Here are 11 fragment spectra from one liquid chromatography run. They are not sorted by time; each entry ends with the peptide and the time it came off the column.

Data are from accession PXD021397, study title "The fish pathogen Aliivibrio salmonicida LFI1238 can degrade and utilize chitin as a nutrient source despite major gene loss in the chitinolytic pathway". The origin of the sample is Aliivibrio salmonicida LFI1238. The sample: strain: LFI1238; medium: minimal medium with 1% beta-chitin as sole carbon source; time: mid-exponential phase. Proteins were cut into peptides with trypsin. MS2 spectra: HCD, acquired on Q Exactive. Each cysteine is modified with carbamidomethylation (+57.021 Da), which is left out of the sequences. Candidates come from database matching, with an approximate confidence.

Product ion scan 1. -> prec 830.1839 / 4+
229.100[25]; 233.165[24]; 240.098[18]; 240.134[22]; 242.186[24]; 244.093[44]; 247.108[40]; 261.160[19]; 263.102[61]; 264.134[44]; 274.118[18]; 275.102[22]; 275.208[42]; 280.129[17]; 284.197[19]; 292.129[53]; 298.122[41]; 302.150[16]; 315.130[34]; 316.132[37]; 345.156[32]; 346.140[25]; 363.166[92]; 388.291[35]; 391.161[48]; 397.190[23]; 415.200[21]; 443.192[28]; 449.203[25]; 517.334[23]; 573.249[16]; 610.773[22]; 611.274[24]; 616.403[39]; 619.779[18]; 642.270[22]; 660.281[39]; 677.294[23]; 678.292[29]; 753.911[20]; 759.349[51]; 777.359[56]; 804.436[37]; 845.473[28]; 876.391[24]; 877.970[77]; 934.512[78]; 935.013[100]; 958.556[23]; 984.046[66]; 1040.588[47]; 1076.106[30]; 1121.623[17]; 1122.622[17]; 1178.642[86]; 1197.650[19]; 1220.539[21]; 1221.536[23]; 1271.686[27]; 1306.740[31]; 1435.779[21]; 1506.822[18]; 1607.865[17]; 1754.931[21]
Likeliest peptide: QYAPMSVFDQALVIFTAEKGYLNDVELKK, probability 99%
Peak identities: 229.100: internal PM, 233.165: internal IF-CO, 242.186: internal LK, 244.093: internal DQ, 261.160: internal IF, 263.102: internal FD, 264.134: a2, 274.118: b2-H2O, 275.102: b2-NH3, 275.208: y2, 284.197: internal ALV, 292.129: b2, 298.122: internal PMS-H2O, 315.130: internal DQA, 316.132: internal PMS, 345.156: b3-H2O, 346.140: b3-NH3, 363.166: b3, 388.291: y3, 391.161: internal FDQ, 415.200: internal PMSV, 443.192: b4-NH3, 449.203: internal SVFD, 517.334: y4, 573.249: b5-H2O, 616.403: y5, 660.281: b6-H2O, 677.294: internal PMSVFD, 678.292: b6, 753.911: y13²⁺, 759.349: b7-H2O, 777.359: b7, 804.436: y14²⁺, 845.473: y7, 877.970: y15²⁺, 934.512: y16²⁺, 935.013: y16²⁺ isotope, 958.556: y8, 984.046: y17²⁺, 1040.588: y18²⁺, 1076.106: y19²⁺, 1121.623: y9, 1122.622: y9 isotope, 1178.642: y10, 1197.650: y21²⁺, 1220.539: b11-H2O, 1221.536: b11-H2O isotope, 1306.740: y11, 1435.779: y12, 1506.822: y13, 1607.865: y14, 1754.931: y15
tR = 63.2 min

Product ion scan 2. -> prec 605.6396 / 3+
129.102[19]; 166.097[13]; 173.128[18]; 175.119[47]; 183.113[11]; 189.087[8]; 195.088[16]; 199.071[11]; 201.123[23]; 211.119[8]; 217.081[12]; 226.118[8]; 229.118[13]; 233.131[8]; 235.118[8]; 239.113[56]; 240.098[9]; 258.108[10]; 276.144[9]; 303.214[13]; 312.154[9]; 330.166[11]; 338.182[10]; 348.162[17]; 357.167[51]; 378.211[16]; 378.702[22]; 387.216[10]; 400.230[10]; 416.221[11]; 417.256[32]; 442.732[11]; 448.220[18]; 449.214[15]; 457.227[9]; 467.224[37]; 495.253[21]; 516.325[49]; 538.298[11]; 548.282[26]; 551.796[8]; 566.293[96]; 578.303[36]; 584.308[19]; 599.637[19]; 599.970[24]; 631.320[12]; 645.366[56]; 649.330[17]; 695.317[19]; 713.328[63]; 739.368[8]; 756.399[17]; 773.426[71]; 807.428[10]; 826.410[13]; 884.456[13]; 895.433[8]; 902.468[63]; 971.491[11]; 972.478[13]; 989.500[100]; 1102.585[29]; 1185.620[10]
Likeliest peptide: HTVEVM[Oxidation]ISEQEVNKR, probability 99%
Peak identities: 173.128: internal TV-CO, 175.119: y1, 183.113: internal TV-H2O, 189.087: internal SE-CO, 199.071: internal SE-H2O, 201.123: internal TV, 211.119: a2, 217.081: internal SE, 229.118: internal VE, 239.113: b2, 240.098: internal EQ-H2O, 258.108: internal EQ, 303.214: y2, 312.154: internal TVE-H2O, 330.166: internal TVE, 338.182: b3, 348.162: b6-H2O²⁺, 357.167: b6²⁺, 378.211: y6-H2O²⁺, 378.702: y6-NH3²⁺, 387.216: y6²⁺, 400.230: y3-NH3, 417.256: y3, 442.732: y7-H2O²⁺, 448.220: b8-H2O²⁺, 449.214: b4-H2O, 457.227: b8²⁺, 467.224: b4, 495.253: y8²⁺, 516.325: y4, 538.298: a5, 548.282: b5-H2O, 551.796: y9²⁺, 566.293: b5, 584.308: precursor-CH4SO³⁺, 599.637: precursor-H2O³⁺, 599.970: precursor-NH3³⁺, 645.366: y5, 649.330: b6-CH4SO, 695.317: b6-H2O, 713.328: b6, 739.368: y12²⁺, 756.399: y6-NH3, 773.426: y6, 826.410: b7, 884.456: y7-H2O, 895.433: b8-H2O, 902.468: y7, 971.491: y8-H2O, 972.478: y8-NH3, 989.500: y8, 1102.585: y9, 1185.620: y10-CH4SO
tR = 15.9 min

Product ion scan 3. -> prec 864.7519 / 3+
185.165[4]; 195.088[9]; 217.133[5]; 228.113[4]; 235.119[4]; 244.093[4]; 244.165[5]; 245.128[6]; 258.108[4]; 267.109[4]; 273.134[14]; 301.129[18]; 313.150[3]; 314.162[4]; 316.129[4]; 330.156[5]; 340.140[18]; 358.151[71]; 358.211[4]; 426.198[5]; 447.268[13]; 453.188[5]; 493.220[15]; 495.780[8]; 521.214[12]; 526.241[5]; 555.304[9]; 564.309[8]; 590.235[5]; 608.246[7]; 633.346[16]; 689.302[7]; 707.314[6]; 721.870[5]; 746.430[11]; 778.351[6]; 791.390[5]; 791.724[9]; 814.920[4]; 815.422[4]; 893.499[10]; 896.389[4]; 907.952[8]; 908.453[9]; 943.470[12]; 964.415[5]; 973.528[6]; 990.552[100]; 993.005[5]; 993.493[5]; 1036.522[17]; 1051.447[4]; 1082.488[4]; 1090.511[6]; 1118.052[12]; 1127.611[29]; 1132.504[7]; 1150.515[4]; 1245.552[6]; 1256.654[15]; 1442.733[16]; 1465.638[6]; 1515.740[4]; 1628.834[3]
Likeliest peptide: YGHYSVAGESVWEHPFLWGSKR, probability 99%
Peak identities: 195.088: internal GH, 217.133: internal PF-CO, 235.119: internal HP, 245.128: internal PF, 258.108: internal AGE, 267.109: internal EH, 273.134: internal HY-CO, 301.129: internal HY, 316.129: internal WE, 330.156: a3, 340.140: b3-H2O, 358.151: b3, 358.211: internal PFL, 447.268: y4, 453.188: internal WEH, 493.220: a4, 495.780: y8²⁺, 521.214: b4, 555.304: y9-H2O²⁺, 564.309: y9²⁺, 590.235: b5-H2O, 608.246: b5, 633.346: y5, 689.302: b6-H2O, 707.314: b6, 721.870: y11²⁺, 746.430: y6, 778.351: b7, 791.390: y20³⁺, 791.724: y20³⁺ isotope, 814.920: y13²⁺, 815.422: y13²⁺ isotope, 893.499: y7, 907.952: y15²⁺, 908.453: y15²⁺ isotope, 943.470: y16²⁺, 964.415: b9, 973.528: y8-NH3, 990.552: y8, 993.005: y17²⁺, 1036.522: y18²⁺, 1051.447: b10, 1118.052: y19²⁺, 1127.611: y9, 1132.504: b11-H2O, 1150.515: b11, 1256.654: y10, 1442.733: y11, 1465.638: b13, 1628.834: y13
tR = 33.4 min

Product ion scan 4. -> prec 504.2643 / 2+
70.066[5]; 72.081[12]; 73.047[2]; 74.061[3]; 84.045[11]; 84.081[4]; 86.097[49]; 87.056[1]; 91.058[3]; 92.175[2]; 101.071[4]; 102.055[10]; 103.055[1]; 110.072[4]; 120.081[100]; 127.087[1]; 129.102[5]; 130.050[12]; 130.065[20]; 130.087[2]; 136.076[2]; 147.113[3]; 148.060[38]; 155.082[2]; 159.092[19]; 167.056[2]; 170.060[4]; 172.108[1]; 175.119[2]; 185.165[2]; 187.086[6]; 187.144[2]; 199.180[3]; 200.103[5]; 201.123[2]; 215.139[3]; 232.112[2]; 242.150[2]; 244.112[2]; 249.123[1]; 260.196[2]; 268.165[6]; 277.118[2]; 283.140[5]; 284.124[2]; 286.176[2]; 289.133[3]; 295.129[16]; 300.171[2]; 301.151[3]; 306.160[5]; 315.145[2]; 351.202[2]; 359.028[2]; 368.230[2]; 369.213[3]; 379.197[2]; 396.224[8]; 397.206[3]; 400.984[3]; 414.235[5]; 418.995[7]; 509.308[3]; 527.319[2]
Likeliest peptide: QATLIWFE, probability 99%
Peak identities: 74.061: T immonium, 84.045: E-H2O immonium, 86.097: L/I immonium, 101.071: a1, 102.055: E immonium, 120.081: F immonium, 130.050: y1-H2O, 148.060: y1, 159.092: W immonium, 172.108: a2, 187.144: internal TL-CO, 200.103: b2, 215.139: internal TL, 268.165: internal ATL-H2O, 277.118: y2-H2O, 283.140: b3-H2O, 284.124: b3-NH3, 286.176: internal ATL, 295.129: y2, 300.171: internal IW, 301.151: b3, 396.224: b4-H2O, 397.206: b4-NH3, 414.235: b4, 509.308: b5-H2O, 527.319: b5
tR = 60.3 min

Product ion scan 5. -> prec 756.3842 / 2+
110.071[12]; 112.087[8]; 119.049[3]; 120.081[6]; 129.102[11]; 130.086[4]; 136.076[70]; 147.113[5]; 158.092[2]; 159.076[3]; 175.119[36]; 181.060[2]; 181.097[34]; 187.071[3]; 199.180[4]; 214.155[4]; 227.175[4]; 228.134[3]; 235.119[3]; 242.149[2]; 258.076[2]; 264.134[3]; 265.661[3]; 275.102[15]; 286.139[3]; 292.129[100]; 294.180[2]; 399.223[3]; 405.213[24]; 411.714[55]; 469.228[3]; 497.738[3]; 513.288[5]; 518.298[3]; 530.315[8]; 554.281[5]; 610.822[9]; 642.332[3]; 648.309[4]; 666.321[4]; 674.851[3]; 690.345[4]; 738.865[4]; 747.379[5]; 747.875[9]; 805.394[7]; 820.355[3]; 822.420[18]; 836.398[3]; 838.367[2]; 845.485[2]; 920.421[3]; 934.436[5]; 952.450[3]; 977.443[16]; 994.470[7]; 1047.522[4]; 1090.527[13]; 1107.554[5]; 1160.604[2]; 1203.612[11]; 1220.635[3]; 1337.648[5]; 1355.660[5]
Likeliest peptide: YQILGDYEAQRR, probability 99%
Peak identities: 112.087: R-NH3 immonium, 136.076: Y immonium, 158.092: y1-NH3, 175.119: y1, 199.180: internal IL-CO, 214.155: internal QI-CO, 227.175: internal IL, 242.149: internal QI, 264.134: a2, 275.102: b2-NH3, 286.139: internal LGD, 292.129: b2, 399.223: internal ILGD, 405.213: b3, 411.714: y6²⁺, 469.228: y7²⁺, 497.738: y8²⁺, 513.288: y4-NH3, 518.298: b4, 530.315: y4, 554.281: y9²⁺, 610.822: y10²⁺, 642.332: y5-NH3, 674.851: y11²⁺, 690.345: b6, 747.379: precursor-H2O²⁺, 747.875: precursor-NH3²⁺, 805.394: y6-NH3, 822.420: y6, 920.421: y7-NH3, 977.443: y8-NH3, 994.470: y8, 1090.527: y9-NH3, 1107.554: y9, 1203.612: y10-NH3, 1220.635: y10, 1337.648: b11
tR = 21.9 min

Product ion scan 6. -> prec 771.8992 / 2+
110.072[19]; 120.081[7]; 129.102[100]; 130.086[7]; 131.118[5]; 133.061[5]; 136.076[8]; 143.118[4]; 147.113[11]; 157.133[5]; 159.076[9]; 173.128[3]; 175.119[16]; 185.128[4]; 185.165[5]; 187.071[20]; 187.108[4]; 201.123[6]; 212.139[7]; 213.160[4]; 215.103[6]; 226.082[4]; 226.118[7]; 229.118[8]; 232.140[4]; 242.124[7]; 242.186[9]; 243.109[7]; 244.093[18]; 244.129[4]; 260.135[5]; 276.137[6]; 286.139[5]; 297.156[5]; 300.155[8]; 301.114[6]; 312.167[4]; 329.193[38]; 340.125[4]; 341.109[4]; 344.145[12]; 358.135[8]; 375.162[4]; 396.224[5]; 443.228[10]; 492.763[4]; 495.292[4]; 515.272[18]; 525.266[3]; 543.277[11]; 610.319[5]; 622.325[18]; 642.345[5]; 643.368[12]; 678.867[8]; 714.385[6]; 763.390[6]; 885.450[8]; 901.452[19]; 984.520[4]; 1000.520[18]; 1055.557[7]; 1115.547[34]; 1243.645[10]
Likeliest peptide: DALKDVEEKWPGR, probability 99%
Peak identities: 157.133: internal AL-CO, 159.076: a2, 175.119: y1, 185.128: internal AL, 187.071: b2, 187.108: internal DV-CO, 201.123: internal VE-CO, 215.103: internal DV, 229.118: internal VE, 232.140: y2, 242.186: internal LK, 244.129: internal KD, 300.155: b3, 312.167: y3-NH3, 329.193: y3, 344.145: internal DVE, 515.272: y4, 525.266: b5-H2O, 543.277: b5, 622.325: y10²⁺, 642.345: b6, 643.368: y5, 678.867: y11²⁺, 714.385: y12²⁺, 763.390: precursor-NH3²⁺, 901.452: y7, 1000.520: y8, 1115.547: y9, 1243.645: y10
tR = 26.2 min

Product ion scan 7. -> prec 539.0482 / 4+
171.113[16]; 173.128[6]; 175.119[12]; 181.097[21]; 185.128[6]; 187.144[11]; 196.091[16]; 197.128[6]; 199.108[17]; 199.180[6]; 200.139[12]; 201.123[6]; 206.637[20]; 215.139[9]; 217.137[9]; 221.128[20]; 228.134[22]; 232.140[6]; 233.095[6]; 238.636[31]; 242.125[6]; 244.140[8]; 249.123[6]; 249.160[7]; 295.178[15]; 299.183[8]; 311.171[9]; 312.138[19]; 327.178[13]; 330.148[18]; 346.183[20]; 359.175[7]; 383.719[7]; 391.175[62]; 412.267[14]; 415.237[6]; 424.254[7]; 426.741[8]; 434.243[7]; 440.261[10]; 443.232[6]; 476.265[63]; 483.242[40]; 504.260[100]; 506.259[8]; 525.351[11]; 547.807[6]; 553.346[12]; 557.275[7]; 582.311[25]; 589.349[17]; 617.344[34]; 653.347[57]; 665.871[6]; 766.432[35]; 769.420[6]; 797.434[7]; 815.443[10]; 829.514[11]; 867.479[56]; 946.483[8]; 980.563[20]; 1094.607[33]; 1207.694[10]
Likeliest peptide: RSM[Oxidation]IIPTMINLTIAVHNGR, probability 99%
Peak identities: 171.113: internal AV, 175.119: y1, 181.097: internal PT-H2O, 185.128: internal IA, 187.144: internal LT-CO, 196.091: b3²⁺, 197.128: internal LT-H2O, 199.108: internal PT, 200.139: internal IN-CO, 215.139: internal LT, 228.134: internal IN, 232.140: y2, 233.095: internal TM, 242.125: y4²⁺, 244.140: b2, 312.138: internal PTM-H2O, 327.178: y6²⁺, 330.148: internal PTM, 346.183: y3, 359.175: internal MIN, 383.719: y7²⁺, 391.175: b3, 434.243: y8²⁺, 440.261: b4-CH4SO, 443.232: internal IPTM, 476.265: a4, 483.242: y4, 504.260: b4, 547.807: y10²⁺, 553.346: b5-CH4SO, 557.275: internal PTMIN, 582.311: y5, 589.349: a5, 617.344: b5, 653.347: y6, 766.432: y7, 797.434: b7-H2O, 815.443: b7, 867.479: y8, 946.483: b8, 980.563: y9, 1094.607: y10, 1207.694: y11
tR = 37.1 min

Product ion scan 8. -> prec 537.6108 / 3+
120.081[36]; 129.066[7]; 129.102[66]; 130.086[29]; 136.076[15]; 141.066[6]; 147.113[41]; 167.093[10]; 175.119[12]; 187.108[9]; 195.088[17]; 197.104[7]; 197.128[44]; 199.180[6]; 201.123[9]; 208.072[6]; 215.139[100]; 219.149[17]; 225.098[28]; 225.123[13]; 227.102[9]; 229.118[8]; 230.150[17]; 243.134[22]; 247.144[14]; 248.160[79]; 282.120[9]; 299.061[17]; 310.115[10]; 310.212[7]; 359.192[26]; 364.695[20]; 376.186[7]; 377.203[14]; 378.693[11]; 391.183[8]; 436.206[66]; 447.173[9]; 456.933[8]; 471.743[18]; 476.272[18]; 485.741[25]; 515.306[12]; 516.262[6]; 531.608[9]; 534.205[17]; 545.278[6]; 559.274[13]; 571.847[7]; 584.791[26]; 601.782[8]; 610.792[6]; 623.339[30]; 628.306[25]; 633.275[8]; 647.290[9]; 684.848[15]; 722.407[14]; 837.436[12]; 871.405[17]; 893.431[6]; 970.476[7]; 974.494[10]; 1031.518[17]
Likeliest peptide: ELISHGHDVFVETK, probability 99%
Peak identities: 120.081: F immonium, 129.102: y1-H2O, 130.086: y1-NH3, 147.113: y1, 167.093: internal HG-CO, 195.088: internal HG, 197.104: internal SH-CO, 201.123: internal IS, 215.139: a2, 219.149: internal VF-CO, 225.098: internal SH, 225.123: b2-H2O, 229.118: internal VE, 230.150: y2-H2O, 243.134: b2, 247.144: internal VF, 248.160: y2, 282.120: internal SHG, 310.115: internal GHD, 359.192: y3-H2O, 376.186: internal FVE, 377.203: y3, 378.693: b7-H2O²⁺, 436.206: b8-H2O²⁺, 447.173: internal HGHD, 476.272: y4, 485.741: b9-H2O²⁺, 516.262: y9²⁺, 531.608: precursor-H2O³⁺, 559.274: b10-H2O²⁺, 584.791: y10²⁺, 623.339: y5, 628.306: y11²⁺, 684.848: y12²⁺, 722.407: y6, 837.436: y7, 871.405: b8-H2O, 970.476: b9-H2O, 974.494: y8, 1031.518: y9
tR = 19.9 min

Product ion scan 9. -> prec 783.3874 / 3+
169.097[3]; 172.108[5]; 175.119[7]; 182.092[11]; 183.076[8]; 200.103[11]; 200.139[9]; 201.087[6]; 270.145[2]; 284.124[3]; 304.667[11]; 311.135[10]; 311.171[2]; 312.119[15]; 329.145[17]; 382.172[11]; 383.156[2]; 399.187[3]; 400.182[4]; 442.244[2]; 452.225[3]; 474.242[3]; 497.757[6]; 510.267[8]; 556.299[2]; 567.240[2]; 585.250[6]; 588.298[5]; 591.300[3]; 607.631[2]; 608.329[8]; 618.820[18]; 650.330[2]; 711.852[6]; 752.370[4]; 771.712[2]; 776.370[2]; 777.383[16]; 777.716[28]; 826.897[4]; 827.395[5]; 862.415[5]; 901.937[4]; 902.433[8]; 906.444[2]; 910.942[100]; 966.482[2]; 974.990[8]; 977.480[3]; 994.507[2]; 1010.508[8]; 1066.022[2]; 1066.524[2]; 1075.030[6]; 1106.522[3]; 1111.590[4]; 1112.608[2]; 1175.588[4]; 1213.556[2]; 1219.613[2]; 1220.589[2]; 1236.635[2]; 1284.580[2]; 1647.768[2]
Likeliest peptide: QAEAKPATEADIEASLDRYNR, probability 99%
Peak identities: 169.097: internal PA, 172.108: a2, 175.119: y1, 182.092: b2-H2O, 183.076: b2-NH3, 200.103: b2, 200.139: internal AK, 201.087: internal AE, 270.145: internal PAT, 304.667: y4²⁺, 311.135: b3-H2O, 312.119: b3-NH3, 329.145: b3, 382.172: b4-H2O, 383.156: b4-NH3, 399.187: internal PATE, 400.182: b4, 452.225: y3, 497.757: y8²⁺, 510.267: b5-H2O, 585.250: internal PATEAD, 591.300: y4-NH3, 608.329: y4, 618.820: y10²⁺, 711.852: y12²⁺, 776.370: y13²⁺, 777.383: precursor-H2O³⁺, 777.716: precursor-NH3³⁺, 826.897: y14²⁺, 827.395: y14²⁺ isotope, 862.415: y15²⁺, 901.937: y16-H2O²⁺, 902.433: y16-NH3²⁺, 906.444: y7-NH3, 910.942: y16²⁺, 966.482: y17-NH3²⁺, 974.990: y17²⁺, 977.480: y8-NH3, 994.507: y8, 1010.508: y18²⁺, 1066.022: y19-H2O²⁺, 1066.524: y19-NH3²⁺, 1075.030: y19²⁺, 1106.522: y9-NH3, 1219.613: y10-NH3, 1236.635: y10
tR = 24.7 min

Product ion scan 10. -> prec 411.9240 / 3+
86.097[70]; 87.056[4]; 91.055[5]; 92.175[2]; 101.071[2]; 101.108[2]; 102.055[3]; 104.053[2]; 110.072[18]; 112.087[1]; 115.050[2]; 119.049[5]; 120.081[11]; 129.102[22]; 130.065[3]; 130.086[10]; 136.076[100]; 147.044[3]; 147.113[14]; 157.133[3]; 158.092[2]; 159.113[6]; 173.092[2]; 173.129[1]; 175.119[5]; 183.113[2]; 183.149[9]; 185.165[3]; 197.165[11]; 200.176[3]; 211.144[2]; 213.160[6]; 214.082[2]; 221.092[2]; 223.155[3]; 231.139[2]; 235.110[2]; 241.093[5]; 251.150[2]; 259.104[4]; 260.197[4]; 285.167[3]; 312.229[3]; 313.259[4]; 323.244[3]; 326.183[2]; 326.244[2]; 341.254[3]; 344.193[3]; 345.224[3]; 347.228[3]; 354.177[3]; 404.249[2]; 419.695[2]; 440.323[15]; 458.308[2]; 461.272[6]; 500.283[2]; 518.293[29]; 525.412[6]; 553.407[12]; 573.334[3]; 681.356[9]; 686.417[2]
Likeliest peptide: KVLVIYGGGSIK, probability 99%
Peak identities: 86.097: L/I immonium, 87.056: internal GG-CO, 101.108: a1, 115.050: internal GG, 129.102: y1-H2O, 130.086: y1-NH3, 136.076: Y immonium, 147.113: y1, 185.165: internal VL-CO, 200.176: a2, 211.144: b2-NH3, 213.160: internal VL, 221.092: internal YG, 231.139: y5²⁺, 259.104: internal GGGS, 260.197: y2, 312.229: internal VLV, 313.259: a3, 323.244: b3-H2O, 326.244: internal LVI, 341.254: b3, 347.228: y3, 404.249: y4, 440.323: b4, 461.272: y5, 500.283: y6-H2O, 518.293: y6, 525.412: a5, 553.407: b5, 681.356: y7
tR = 22.2 min

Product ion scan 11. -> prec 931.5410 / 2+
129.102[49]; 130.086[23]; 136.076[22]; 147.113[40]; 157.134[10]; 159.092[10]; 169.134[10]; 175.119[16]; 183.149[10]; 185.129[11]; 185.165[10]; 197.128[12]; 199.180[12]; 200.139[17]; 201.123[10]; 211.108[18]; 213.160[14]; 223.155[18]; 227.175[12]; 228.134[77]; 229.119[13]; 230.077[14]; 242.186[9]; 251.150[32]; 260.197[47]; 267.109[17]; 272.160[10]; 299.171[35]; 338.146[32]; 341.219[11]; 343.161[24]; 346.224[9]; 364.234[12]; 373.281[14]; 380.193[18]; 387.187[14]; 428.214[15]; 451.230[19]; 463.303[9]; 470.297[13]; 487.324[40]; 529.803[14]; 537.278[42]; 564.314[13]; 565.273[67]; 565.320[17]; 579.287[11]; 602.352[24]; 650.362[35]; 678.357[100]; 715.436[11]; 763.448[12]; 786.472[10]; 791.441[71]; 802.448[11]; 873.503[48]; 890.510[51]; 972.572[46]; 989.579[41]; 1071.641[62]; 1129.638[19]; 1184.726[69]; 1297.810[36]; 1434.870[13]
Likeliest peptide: VQAEHLIVVSAIDNLLK, probability 99%
Peak identities: 129.102: y1-H2O, 130.086: y1-NH3, 147.113: y1, 157.134: internal AI-CO, 185.129: internal AI, 185.165: internal IV-CO, 199.180: internal LI-CO, 200.139: a2, 201.123: internal ID-CO, 211.108: b2-NH3, 213.160: internal IV, 223.155: internal HL-CO, 227.175: internal LI, 228.134: b2, 229.119: internal ID, 230.077: internal DN, 242.186: y2-H2O, 251.150: internal HL, 260.197: y2, 267.109: internal EH, 272.160: internal SAI, 299.171: b3, 338.146: internal AEH, 341.219: internal NLL, 343.161: internal IDN, 364.234: internal HLI, 373.281: y3, 380.193: internal EHL, 387.187: internal SAID, 428.214: b4, 451.230: internal AEHL, 463.303: internal HLIV, 470.297: y4-NH3, 487.324: y4, 529.803: b10-H2O²⁺, 537.278: a5, 565.273: b5, 565.320: b11-H2O²⁺, 602.352: y5, 650.362: a6, 678.357: b6, 715.436: y6, 763.448: a7, 786.472: y7, 791.441: b7, 873.503: y8, 890.510: b8, 972.572: y9, 989.579: b9, 1071.641: y10, 1129.638: b11-H2O, 1184.726: y11, 1297.810: y12, 1434.870: y13
tR = 51.0 min